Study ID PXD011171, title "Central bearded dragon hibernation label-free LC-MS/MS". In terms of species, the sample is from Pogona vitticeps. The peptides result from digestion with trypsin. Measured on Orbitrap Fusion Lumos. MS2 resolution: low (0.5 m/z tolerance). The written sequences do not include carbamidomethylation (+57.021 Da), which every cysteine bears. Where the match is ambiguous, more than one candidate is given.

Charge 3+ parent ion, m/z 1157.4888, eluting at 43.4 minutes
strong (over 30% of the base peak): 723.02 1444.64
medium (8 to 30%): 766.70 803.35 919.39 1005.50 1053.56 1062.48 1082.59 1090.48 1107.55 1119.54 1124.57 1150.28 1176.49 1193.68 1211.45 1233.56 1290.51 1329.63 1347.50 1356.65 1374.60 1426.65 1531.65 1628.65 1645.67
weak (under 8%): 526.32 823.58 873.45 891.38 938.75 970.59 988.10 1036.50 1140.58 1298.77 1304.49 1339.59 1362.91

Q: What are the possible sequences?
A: {"QKGYNQGNYASYSNSYNSPGGGGGGSDYNYESK": "almost certain"}

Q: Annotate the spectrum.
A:
| m/z | ion |
|---|---|
| 526.32 | y4 |
| 723.02 | y15++ |
| 766.70 | y16++ |
| 803.35 | y6 |
| 823.58 | y17++ |
| 873.45 | b8-NH3 |
| 970.59 | b17++ |
| 1005.50 | y8 or y20++ |
| 1036.50 | b9-NH3 |
| 1053.56 | b9 or b19-H2O++ |
| 1062.48 | y9 |
| 1107.55 | b10-NH3 |
| 1119.54 | y10 or b21++ |
| 1124.57 | b10 |
| 1176.49 | y11 |
| 1211.45 | b11 |
| 1233.56 | y12 |
| 1290.51 | y13 |
| 1329.63 | y14-H2O |
| 1347.50 | y14 |
| 1356.65 | b12-H2O |
| 1374.60 | b12 |
| 1426.65 | y15-H2O |
| 1444.64 | y15 |
| 1531.65 | y16 |
| 1628.65 | y17-NH3 |
| 1645.67 | y17 |